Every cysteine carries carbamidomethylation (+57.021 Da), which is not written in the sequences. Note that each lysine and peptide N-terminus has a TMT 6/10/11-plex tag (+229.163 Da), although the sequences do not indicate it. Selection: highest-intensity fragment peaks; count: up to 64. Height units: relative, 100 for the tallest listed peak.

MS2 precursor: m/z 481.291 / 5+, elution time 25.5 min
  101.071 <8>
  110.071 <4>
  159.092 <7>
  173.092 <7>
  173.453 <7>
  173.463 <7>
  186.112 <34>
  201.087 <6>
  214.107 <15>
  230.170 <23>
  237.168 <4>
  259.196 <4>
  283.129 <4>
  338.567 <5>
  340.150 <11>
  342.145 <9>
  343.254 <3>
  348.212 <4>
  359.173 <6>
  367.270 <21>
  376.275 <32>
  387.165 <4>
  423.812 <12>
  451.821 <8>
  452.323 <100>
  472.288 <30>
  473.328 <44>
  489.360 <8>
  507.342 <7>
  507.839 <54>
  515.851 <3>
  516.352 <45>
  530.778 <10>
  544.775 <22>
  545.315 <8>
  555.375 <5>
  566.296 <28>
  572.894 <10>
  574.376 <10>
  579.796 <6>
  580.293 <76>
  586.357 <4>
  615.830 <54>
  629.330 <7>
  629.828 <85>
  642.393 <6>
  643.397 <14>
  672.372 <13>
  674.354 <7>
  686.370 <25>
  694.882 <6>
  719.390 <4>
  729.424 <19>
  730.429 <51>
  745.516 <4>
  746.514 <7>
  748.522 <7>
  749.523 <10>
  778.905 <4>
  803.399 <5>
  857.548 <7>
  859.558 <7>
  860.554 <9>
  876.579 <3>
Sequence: LSDEEREAVLQGLKK (99%)
Cleavages seen: 12 of 14; Organism: Homo sapiens; Precursor neutral mass: 2401.419 Da; Residues whose order the peaks leave open: S2-D3, R6-E7
Fragment annotation: {"y1": 376.275, "y2++": 367.270, "y3++": 423.812, "y4++": 452.323, "y5++": 516.352, "y6++": 572.894, "b1": 343.254, "b3": 545.315, "b4": 674.354, "b5": 803.399, "b7++": 544.775, "b8++": 580.293, "b9++": 629.828, "b10++": 686.370, "b12++": 778.905, "y5-NH3++": 507.839, "internal EA-CO": 173.092, "internal EA": 201.087, "imm(Q)": 101.071, "whole tag": 230.170}

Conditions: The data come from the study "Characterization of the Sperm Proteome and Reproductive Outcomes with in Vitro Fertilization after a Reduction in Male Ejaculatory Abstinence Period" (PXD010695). The sample was obtained from Homo sapiens. Recorded for this sample: material: sperm from semen; clinical group: normal. Peptides were generated by digestion with trypsin. Spectra were recorded on Orbitrap Fusion using HCD fragmentation.